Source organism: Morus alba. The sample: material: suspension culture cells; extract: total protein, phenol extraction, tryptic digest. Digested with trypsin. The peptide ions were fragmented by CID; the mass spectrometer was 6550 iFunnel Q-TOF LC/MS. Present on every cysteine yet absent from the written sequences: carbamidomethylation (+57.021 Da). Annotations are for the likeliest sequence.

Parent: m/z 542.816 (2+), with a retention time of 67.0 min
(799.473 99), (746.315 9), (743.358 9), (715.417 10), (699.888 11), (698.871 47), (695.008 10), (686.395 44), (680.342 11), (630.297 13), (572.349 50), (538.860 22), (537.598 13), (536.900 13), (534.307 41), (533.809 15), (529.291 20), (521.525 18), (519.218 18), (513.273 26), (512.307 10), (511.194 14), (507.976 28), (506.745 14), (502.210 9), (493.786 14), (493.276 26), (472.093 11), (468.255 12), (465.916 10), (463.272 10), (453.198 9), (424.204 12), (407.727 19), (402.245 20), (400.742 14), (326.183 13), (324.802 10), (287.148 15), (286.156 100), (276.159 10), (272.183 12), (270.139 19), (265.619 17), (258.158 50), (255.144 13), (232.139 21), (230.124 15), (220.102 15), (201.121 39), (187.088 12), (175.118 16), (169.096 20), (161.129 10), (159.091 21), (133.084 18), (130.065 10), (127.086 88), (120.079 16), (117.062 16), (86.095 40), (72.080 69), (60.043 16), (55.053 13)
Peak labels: y1 +R at 175.118 | y2 +G at 232.139 | y4 +GL at 402.245 | y6 +GL at 572.349 | y7 +N at 686.395 | y8 +L at 799.473 | y9++ +W at 493.276 | b2 +VW at 286.156 | b4 +LN at 513.273 | a2 at 258.158 | prec-H2O++ at 533.809 | prec-NH3++ at 534.307 | Imm-V at 72.080 | Imm-L/I at 86.095 | Imm-W at 159.091
Proposed peptide: VWLNGLGLGR
Confidence: 0.99
Next best: none in contention
Mods: none | Calculated mass: 1083.6189 Da | Intensity explained: 44% | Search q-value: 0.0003 | Protein: Protein bicaudal C-1-like protein (L484_008845, W9RHC5)